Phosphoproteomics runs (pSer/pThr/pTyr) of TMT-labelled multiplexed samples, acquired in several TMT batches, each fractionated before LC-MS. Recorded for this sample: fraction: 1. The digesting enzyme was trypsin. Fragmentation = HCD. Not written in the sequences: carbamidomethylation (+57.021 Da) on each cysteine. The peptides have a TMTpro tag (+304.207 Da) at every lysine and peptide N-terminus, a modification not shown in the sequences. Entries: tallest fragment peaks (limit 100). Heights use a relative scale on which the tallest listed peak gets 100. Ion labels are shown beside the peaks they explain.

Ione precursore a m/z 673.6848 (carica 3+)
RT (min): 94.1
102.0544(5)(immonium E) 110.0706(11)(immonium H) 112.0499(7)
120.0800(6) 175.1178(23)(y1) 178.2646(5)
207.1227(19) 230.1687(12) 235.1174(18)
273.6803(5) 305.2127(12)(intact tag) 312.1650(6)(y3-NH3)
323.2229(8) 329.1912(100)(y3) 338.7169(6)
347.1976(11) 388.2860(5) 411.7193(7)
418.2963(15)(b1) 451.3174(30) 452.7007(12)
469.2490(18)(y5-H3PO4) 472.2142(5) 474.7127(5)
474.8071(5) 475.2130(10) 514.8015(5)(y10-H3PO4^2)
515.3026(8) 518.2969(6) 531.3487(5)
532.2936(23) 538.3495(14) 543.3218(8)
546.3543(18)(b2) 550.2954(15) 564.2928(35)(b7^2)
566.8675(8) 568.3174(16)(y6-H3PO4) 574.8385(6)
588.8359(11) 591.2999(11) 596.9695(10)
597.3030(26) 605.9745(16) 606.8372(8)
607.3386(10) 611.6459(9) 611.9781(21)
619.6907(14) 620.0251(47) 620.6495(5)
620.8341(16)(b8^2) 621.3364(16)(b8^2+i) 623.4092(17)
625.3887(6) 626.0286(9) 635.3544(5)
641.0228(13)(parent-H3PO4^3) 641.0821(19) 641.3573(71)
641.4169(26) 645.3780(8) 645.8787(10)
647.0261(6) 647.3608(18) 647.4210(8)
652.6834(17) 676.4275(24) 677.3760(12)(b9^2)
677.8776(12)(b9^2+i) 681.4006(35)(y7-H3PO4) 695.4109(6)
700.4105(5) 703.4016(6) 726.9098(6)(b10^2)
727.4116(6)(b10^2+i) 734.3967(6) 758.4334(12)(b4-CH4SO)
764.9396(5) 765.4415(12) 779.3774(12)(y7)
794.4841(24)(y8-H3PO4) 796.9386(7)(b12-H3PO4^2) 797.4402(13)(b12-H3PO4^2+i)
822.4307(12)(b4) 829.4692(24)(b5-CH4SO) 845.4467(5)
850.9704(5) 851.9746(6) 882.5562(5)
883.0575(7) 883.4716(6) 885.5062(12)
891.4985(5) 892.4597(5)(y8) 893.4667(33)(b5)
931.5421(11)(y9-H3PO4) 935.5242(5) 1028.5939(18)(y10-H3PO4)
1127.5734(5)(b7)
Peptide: LQM[+15.9949]EAPHIIVGT[+79.9663]PGR, secure, 98%
Mods: oxidation on M3 and phosphorylation on T12
Elemental formula: C79[13C]7H145N22[15N]2O27PS
Theoretical neutral mass: 2018.0345 Da
Share of listed intensity explained: 41%
Cleavages seen: 10 of 14
Stretches of unproven order: M3-E4, P6-H7, G11-T12, P13-G14